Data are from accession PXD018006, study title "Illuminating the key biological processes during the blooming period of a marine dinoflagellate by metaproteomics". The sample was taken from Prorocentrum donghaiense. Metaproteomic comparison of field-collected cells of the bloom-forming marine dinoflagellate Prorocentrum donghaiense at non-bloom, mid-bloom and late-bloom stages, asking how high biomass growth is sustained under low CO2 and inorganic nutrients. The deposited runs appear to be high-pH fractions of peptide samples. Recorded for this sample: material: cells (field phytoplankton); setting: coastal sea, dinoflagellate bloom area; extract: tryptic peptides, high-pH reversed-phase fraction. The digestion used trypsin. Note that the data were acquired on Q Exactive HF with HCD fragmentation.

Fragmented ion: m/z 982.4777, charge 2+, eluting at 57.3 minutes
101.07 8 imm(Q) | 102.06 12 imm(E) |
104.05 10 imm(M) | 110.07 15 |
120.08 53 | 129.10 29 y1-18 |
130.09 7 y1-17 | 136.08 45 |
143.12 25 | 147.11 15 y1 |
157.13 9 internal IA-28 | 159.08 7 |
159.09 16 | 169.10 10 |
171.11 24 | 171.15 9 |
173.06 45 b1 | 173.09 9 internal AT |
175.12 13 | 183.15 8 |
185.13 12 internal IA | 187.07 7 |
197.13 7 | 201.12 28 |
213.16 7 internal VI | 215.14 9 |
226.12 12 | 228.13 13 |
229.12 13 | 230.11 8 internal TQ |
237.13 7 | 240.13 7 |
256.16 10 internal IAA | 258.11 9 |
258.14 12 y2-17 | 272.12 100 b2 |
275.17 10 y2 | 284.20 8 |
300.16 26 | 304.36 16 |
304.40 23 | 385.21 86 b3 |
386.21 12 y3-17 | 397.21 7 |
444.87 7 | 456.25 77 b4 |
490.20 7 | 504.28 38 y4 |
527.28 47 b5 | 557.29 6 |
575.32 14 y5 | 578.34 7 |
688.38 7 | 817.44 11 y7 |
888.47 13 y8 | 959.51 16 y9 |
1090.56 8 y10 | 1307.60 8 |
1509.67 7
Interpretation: (carb)-EVIAAMDTMAAELATQQK
Probability correct: 0.90
Could also be: none
Modified residues: carbamylation on the N-terminus
Molecular formula: C81H138N22O30S2
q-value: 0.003
Source protein: NADP-dependent oxidoreductase domain-containing protein (PCOR1329_LOCUS298, A0ABN9P765)
Observed mass: 1962.941 Da